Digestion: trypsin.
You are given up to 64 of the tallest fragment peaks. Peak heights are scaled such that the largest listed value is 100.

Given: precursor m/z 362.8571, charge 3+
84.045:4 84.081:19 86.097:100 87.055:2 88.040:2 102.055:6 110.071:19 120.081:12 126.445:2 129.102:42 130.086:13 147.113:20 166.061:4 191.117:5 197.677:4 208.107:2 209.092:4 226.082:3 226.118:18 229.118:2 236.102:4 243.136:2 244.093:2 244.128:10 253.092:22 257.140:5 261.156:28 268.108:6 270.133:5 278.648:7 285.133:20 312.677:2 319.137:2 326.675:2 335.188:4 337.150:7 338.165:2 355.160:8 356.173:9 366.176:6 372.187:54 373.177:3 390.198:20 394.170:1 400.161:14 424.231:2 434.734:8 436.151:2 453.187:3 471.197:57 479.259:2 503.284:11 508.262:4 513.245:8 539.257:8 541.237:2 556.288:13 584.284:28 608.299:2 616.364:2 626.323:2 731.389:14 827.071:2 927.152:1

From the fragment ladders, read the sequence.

Precursor: m/z 362.8571; charge: 3+; neutral mass: 1085.549 Da.

Beginning at water plus a proton (19.018), read the y ions from the C-terminus:
y1 147.113: +128.095 = K
y2 261.156: +114.043 = N
y3 390.198: +129.042 = E
y4 503.284: +113.086 = L/I
y5 616.364: +113.080 = L/I
y6 731.389: +115.025 = D
MH+ exceeds the last y ion by 355.17, corresponding to a stretch of undetermined residues

Beginning at a proton (1.007), read the b ions from the N-terminus:
b ion 356.173: +355.166 = a stretch of undetermined residues
b ion 471.197: +115.024 = D
b ion 584.284: +113.087 = L/I

Putting the steps together: [gap 355.166]DLLENK. This is not a full sequence. Mass does not tell L from I, so L stands for either.

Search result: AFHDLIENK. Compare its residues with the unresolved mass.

AFH weighs 355.164, for the gap of 355.166.
Its calculated mass is 1085.551 Da, and the precursor gives 1085.549.

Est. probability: 0.99
Fragment assignments: 84.045 -> imm(E-H2O) | 84.081 -> imm(K-NH3) | 86.097 -> imm(L/I) | 87.055 -> imm(N) | 88.040 -> imm(D) | 102.055 -> imm(E) | 110.071 -> imm(H) | 120.081 -> imm(F) | 129.102 -> y1-H2O | 130.086 -> y1-NH3 | 147.113 -> y1 | 191.117 -> a2 | 226.082 -> internal EN-H2O | 229.118 -> internal DL | 236.102 -> b4^2 | 243.136 -> y4-H2O^2 | 244.093 -> internal EN | 244.128 -> y2-NH3 | 253.092 -> internal HD | 257.140 -> internal FH-CO | 261.156 -> y2 | 285.133 -> internal FH | 338.165 -> b3-H2O | 356.173 -> b3 | 366.176 -> internal HDL | 372.187 -> y3-H2O | 373.177 -> y3-NH3 | 390.198 -> y3 | 400.161 -> internal FHD | 434.734 -> y7^2 | 453.187 -> b4-H2O | 471.197 -> b4 | 479.259 -> internal HDLI | 503.284 -> y4 | 508.262 -> y8^2 | 513.245 -> internal FHDL | 556.288 -> a5 | 584.284 -> b5 | 616.364 -> y5 | 731.389 -> y6